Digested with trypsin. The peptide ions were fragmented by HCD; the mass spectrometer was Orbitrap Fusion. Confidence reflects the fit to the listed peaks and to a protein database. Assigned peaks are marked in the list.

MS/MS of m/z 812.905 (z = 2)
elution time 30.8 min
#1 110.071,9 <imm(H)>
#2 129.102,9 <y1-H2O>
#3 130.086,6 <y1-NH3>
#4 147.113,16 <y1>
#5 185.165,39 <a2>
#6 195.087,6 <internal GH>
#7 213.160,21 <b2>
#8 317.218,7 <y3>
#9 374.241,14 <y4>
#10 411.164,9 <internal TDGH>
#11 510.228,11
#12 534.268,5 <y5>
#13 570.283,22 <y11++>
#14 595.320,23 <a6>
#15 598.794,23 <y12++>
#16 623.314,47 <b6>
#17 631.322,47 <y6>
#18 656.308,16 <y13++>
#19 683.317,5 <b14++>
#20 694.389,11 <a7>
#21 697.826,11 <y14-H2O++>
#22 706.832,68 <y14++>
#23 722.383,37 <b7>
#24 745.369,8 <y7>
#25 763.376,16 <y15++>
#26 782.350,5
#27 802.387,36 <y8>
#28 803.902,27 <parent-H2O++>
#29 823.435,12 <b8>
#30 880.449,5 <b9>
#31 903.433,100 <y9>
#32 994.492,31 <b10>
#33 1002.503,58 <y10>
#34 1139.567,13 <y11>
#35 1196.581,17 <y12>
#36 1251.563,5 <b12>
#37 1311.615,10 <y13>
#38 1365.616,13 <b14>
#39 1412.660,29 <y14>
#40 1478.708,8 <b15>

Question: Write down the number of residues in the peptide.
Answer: The peptide has 16 residues.

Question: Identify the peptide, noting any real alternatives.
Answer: VITDGHVTGNPC[+57.0215]GGIK 0.99

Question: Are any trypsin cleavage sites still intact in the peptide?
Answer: Zero missed sites.

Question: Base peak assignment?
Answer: m/z 903.433 = y9; the last 9 residues (TGNPCGGIK), charge 1+.

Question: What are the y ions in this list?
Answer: y1, y3, y4, y5, y6, y7, y8, y9, y10, y11, y12, y13, y14 and y15.

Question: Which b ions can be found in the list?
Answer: b2, b6, b7, b8, b9, b10, b12, b14 and b15.